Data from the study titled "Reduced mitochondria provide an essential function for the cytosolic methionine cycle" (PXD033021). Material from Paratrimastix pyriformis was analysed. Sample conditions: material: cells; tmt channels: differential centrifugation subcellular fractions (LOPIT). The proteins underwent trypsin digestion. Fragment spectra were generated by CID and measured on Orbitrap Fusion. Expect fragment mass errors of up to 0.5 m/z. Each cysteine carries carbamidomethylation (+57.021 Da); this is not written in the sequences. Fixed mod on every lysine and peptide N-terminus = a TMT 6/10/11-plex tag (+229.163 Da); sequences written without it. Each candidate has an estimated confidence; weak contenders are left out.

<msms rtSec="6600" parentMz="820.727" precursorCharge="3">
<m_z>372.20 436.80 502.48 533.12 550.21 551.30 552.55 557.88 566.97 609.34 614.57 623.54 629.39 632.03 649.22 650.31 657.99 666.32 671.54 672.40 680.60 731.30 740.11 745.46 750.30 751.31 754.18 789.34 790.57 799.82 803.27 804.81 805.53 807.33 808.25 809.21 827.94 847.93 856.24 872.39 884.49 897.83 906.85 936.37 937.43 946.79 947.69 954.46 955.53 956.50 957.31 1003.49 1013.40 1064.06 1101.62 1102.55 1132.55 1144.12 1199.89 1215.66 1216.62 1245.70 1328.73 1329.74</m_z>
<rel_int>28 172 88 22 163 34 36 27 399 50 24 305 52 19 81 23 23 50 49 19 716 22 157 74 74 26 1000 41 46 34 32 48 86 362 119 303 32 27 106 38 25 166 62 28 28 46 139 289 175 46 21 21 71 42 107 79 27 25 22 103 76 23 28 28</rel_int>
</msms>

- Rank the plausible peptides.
  VYHNEMELNFFGTVNTCR - 99%

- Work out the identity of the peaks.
  * 372.20 = b4++
* 436.80 = b5++
* 502.48 = b6++
* 550.21 = y4+
* 566.97 = b7++
* 623.54 = b8++
* 629.39 = b3+
* 649.22 = y5+
* 650.31 = y5+ isotope
* 680.60 = b9++
* 750.30 = y6+
* 751.31 = y6+ isotope
* 754.18 = b10++
* 789.34 = y7-H2O+
* 807.33 = y7+
* 808.25 = y7+ isotope
* 856.24 = b12++
* 872.39 = b5+
* 897.83 = b13-H2O++ or b13-NH3++
* 936.37 = y8-H2O+
* 954.46 = y8+
* 955.53 = y8+ isotope
* 1003.49 = b6+
* 1101.62 = y9+
* 1102.55 = y9+ isotope
* 1132.55 = b7+
* 1215.66 = y10+
* 1216.62 = y10+ isotope
* 1245.70 = b8+
* 1328.73 = y11+
* 1329.74 = y11+ isotope

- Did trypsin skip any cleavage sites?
  No missed sites.

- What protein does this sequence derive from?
  3-ketodihydrosphingosine reductase (PAPYR_7502, A0ABQ8UCV7), residues 258 to 275.

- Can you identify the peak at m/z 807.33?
  m/z 807.33, ion y7+, the last 7 residues (GTVNTCR), charge 1+.

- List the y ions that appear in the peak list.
  y4, y5, y6, y7, y8, y9, y10 and y11.